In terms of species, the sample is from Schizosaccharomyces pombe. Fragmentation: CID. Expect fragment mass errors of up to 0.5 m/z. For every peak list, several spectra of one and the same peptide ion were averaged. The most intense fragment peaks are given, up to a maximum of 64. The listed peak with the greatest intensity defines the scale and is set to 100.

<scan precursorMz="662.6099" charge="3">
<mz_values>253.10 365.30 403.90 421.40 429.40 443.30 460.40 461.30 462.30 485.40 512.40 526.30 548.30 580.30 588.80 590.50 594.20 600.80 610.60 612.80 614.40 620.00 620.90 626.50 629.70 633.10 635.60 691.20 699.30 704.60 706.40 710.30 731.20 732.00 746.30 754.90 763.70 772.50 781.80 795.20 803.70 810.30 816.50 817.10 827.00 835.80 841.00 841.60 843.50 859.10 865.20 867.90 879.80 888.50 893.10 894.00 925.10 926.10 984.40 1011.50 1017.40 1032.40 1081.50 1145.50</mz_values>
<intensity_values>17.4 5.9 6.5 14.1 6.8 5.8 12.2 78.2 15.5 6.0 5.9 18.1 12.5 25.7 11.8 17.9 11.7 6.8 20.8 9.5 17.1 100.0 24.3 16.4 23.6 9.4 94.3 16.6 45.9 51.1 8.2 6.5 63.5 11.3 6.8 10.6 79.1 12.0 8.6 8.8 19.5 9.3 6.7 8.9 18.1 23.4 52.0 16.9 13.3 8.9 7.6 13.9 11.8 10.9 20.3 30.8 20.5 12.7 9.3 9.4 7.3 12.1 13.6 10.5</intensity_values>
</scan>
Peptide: HDEM[Oxidation]ELGM[Oxidation]GIHNEPGC[Carbamidomethyl]K
Confidence: 0.99
Formula: C79H124N24O30S3 | Share of listed intensity explained: 28% | Source protein: Dihydroxyacetone kinase 1 (dak1, O13902) | Order not shown by the fragments: E3-M8, P14-K17
Peak identities: 253.10: b2, 421.40: y7^2+, 443.30: y4-H2O, 461.30: y4, 462.30: y4 13C, 590.50: y5, 633.10: b11-H2O^2+, 704.60: y6, 763.70: b13^2+, 841.60: y7, 925.10: y16^2+, 1011.50: y9, 1032.40: b9, 1145.50: b10